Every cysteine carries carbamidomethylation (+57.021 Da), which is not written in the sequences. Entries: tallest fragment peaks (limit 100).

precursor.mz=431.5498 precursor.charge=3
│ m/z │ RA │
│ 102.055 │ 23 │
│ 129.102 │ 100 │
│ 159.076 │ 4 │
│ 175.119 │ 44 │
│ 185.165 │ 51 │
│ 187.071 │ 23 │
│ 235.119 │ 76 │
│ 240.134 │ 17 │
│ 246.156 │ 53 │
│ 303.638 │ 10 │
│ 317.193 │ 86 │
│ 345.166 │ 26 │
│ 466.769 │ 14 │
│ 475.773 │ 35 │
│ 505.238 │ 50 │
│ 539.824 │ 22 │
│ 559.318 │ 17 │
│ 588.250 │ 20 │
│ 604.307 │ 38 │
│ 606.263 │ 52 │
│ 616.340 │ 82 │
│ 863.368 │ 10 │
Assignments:
  102.055 imm E
  159.076 int. DA-CO
  175.119 y1
  187.071 int. DA
  235.119 b2
  246.156 y2
  303.638 b5^2
  317.193 y3
  345.166 b3-H2O
  559.318 y5
  588.250 b5-H2O
  606.263 b5
  616.340 y6
  863.368 b8
Candidate: HPQQDAGELAAR
Posterior probability: 99%
Modifications: none
Molecular formula: C53H85N19O19
Precursor error: +0.5 ppm
Backbone bonds with an ion: 8 of 11
Taxon: Pseudomonas putida
Observed mass: 1291.628 Da
Order not shown by the fragments: H1-P2, Q3-D5

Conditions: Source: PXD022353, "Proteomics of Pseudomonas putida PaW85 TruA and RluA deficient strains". Organism of origin: Pseudomonas putida KT2440. Recorded for this sample: strain: PaW85 (KT2440 isogenic); material: whole cells; genotype: truA deletion; medium: M9 glucose + casamino acids; time: mid-log phase. The peptides result from digestion with trypsin. The instrument was LTQ Orbitrap XL.